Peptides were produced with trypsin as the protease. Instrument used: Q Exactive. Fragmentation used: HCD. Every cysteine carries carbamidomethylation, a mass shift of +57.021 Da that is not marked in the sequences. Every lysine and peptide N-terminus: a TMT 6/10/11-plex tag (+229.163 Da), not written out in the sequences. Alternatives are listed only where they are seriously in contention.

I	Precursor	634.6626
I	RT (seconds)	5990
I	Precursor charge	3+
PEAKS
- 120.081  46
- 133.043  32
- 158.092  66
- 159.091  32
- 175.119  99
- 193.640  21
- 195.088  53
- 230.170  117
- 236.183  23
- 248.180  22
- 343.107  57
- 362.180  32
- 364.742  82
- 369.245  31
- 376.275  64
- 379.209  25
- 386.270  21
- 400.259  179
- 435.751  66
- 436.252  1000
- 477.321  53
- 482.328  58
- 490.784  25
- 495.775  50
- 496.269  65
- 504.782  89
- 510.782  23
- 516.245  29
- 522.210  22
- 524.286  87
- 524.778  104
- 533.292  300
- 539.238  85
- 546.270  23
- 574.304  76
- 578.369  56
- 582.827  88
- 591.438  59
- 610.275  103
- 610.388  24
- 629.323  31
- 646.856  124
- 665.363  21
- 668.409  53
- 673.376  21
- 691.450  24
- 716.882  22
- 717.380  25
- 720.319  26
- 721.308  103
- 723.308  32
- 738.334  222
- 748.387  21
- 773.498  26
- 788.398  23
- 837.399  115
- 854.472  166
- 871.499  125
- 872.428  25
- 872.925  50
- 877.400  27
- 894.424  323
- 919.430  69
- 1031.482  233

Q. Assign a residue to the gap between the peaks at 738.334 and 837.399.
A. The separation is 99.065, consistent with valine (V) at residue mass 99.068.

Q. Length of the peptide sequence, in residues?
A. A total of 14 residues.

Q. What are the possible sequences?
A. RLWADHGVQACFGR
Certainty: firm, 99%

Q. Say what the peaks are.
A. 120.08 is imm F; 133.04 is imm C(cam); 158.09 is y(1)-NH3; 159.09 is imm W; 175.12 is y(1); 193.64 is b(1)^2; 195.09 is int. HG; 230.17 is cleaved tag; 362.18 is y(3)-NH3; 379.21 is y(3); 386.27 is b(1); 436.25 is b(5)^2; 482.33 is b(2)-NH3; 495.78 is b(6)-H2O^2; 496.27 is b(6)-NH3^2; 504.78 is b(6)^2; 516.25 is y(9)^2; 522.21 is y(4)-NH3; 524.29 is b(7)-H2O^2; 524.78 is b(7)-NH3^2; 533.29 is b(7)^2; 539.24 is y(4); 582.83 is b(8)^2; 610.28 is y(5); 646.86 is b(9)^2; 668.41 is b(3)-NH3; 721.31 is y(6)-NH3; 738.33 is y(6); 837.40 is y(7); 854.47 is b(5)-NH3; 871.50 is b(5); 877.40 is y(8)-NH3; 894.42 is y(8); 1031.48 is y(9)
Another precursor seems to contribute: NDSPTQIPVSSDVCR/3 at m/z 635.32, with 546.27 is b(3); 723.31 is y(6); 872.43 is b(6); 919.43 is y(8)